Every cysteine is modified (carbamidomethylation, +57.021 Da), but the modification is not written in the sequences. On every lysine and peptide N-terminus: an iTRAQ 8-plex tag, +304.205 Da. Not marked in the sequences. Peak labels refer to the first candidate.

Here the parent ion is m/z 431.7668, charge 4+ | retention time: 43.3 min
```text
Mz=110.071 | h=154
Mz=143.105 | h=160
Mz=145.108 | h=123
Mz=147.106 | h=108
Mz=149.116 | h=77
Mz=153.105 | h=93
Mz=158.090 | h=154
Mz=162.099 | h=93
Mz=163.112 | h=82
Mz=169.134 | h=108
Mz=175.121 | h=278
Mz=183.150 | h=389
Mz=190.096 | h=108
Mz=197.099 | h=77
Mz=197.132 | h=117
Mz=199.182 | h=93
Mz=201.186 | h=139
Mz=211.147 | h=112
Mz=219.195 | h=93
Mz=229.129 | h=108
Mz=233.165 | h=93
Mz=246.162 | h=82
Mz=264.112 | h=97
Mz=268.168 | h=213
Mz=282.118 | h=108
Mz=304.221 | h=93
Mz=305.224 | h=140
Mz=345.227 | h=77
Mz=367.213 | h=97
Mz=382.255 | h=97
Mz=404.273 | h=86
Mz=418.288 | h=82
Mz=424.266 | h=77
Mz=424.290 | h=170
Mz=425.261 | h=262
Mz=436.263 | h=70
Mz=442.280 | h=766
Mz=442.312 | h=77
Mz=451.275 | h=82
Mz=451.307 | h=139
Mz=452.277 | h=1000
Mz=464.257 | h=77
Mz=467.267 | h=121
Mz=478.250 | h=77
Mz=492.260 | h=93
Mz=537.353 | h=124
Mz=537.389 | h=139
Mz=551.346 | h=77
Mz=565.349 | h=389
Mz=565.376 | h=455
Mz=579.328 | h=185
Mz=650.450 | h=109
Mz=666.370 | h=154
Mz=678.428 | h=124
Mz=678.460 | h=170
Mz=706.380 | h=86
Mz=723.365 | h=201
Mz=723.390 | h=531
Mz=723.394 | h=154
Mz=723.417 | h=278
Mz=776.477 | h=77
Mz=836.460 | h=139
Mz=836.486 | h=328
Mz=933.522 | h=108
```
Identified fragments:
175.121  y1 +R
345.227  y3 +VA
442.280  y4 +P
579.328  y5 +H
666.370  y6 +S
723.390  y7 +G
836.486  y8 +L
933.522  y9 +P
467.267  y9++
452.277  b1 +F
565.376  b2 +L
678.460  b3 +I
158.090  y1-NH3
229.129  y2-NH3
424.266  y4-H2O
424.290  a1
650.450  a3
169.134  int PV-CO
183.150  int IP-CO
197.132  int PV
211.147  int IP
268.168  int PLG
492.260  int PLGSH
110.071  imm H
Assignment: FLIIPLGSHPVAR
P(correct): 99%
Chemical formula: C75[13C]7H134N21[15N]O18; Cleavages seen: 11 of 12; Protein's organism: Felis catus

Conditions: The sample analysed here came from Felis catus. Recorded for this sample: time: 7 days post-infection. The proteins had been digested by trypsin. These spectra were measured on TripleTOF 5600.